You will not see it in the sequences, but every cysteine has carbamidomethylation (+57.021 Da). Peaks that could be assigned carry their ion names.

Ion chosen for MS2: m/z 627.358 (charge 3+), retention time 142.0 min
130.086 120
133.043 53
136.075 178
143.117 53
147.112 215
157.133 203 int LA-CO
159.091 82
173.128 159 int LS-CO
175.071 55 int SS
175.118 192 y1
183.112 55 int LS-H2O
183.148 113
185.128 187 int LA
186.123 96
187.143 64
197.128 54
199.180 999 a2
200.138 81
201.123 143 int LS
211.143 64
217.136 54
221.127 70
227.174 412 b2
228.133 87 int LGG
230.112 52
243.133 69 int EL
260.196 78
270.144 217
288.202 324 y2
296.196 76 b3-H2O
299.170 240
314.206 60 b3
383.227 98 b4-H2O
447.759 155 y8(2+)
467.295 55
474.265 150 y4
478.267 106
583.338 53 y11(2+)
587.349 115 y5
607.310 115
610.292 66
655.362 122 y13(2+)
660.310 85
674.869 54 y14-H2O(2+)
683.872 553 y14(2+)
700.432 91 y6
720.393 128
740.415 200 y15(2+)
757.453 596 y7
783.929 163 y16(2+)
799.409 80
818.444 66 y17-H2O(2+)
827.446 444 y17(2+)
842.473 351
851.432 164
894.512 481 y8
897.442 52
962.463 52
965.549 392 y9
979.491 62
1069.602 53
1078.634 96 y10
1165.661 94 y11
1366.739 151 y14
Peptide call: LLSSLGGSSLAHGLLGELR (0.99)
PTMs: none; Monoisotopic mass: 1879.0527 Da; Share of listed intensity explained: 69%; Bonds covered: 15 of 18; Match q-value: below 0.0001; Source protein: GCN1 activator of EIF2AK4 (GCN1, A0A671VTA2); Location: 587-605; Taxon: Sparus aurata; Order not fixed by the main ion series: G7-S8, G16-E17

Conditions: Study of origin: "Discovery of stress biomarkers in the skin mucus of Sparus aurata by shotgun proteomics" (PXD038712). The sample originates from Sparus aurata. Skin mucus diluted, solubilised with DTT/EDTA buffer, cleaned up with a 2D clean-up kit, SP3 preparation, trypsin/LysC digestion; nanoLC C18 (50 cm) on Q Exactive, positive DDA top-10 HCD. The sample: material: skin mucus; treatment: hypoxia. For digestion, trypsin was used. The mass spectrometer used for acquisition was Q Exactive.